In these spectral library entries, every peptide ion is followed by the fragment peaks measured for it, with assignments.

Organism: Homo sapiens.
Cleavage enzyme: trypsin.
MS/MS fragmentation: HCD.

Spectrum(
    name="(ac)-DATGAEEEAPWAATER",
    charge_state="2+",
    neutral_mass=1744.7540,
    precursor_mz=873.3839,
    ions=[(175.119,71,"y1"),(211.071,19,"b2-H2O"),(229.082,1000,"b2"),(254.113,90),(325.151,28),(330.130,49,"b3"),(355.125,21),(359.139,68),(369.141,23,"b4-H2O"),(387.151,19,"b4"),(405.209,49,"y3"),(441.162,19),(454.192,54),(458.187,21,"b5"),(459.171,20,"int AEEE"),(476.247,65,"y4"),(547.284,68,"y5"),(583.237,21),(645.355,19),(712.275,21),(768.402,59),(783.315,26),(814.834,22),(830.415,490,"y7"),(841.340,26),(842.409,52),(850.343,46),(863.342,44),(864.373,28,"p-H2O^2"),(901.452,244,"y8"),(1030.495,131,"y9"),(1159.542,164,"y10"),(1171.542,22),(1270.568,22,"y11-H2O"),(1288.572,107,"y11"),(1359.628,59,"y12"),(1386.685,52),(1416.648,67,"y13"),(1517.689,641,"y14"),(1588.717,19,"y15")]
)
Estimated probability: 0.99